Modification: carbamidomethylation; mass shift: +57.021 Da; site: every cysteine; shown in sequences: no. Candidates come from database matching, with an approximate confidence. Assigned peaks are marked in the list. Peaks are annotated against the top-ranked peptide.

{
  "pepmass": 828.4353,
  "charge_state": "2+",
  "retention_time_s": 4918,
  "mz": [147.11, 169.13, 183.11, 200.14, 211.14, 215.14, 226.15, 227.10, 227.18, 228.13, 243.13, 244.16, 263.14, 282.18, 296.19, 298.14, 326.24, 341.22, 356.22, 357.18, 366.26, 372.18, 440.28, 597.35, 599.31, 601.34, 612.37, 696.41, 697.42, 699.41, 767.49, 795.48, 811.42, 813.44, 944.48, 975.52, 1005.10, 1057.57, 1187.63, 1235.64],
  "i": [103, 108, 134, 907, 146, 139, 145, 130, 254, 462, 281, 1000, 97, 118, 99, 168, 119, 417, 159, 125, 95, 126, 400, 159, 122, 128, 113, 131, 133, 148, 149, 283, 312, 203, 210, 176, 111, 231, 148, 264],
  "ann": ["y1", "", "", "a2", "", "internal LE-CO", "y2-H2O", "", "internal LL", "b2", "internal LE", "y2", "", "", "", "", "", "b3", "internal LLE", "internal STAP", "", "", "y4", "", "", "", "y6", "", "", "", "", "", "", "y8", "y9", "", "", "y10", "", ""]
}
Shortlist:
1) NLLEELMNSTAPVPK 0.99
Calculated mass: 1654.8600 Da; Precursor mass error: -2.4 ppm; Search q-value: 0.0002; From protein: Transaldolase (MMYC01_207653, A0A175VW03); Residues whose order the peaks leave open: N1-L2, N8-S9, T10-A11, P12-V13

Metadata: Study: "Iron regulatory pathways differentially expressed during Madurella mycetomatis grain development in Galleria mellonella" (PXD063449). This sample is of Madurella mycetomatis origin. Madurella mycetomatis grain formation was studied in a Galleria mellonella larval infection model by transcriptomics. Mycelia grown 7 days in iron-deplete medium, ground in liquid nitrogen, SDS lysis, FASP tryptic digest; 250 ng peptides on Dionex RSLCnano with Q Exactive, 2 h 13 min gradient, Top15 DDA; Proteome Discoverer search. Experimental condition: strain: MM55; material: mycelia; treatment: iron limitation; time: 7 days; medium: iron-deplete yeast nitrogen base with glucose and glutamine, pH 6.5; extract: SDS lysate, FASP tryptic digest. The protein sample was treated with trypsin for digestion. The peptide ions were fragmented by HCD; the mass spectrometer was Q Exactive.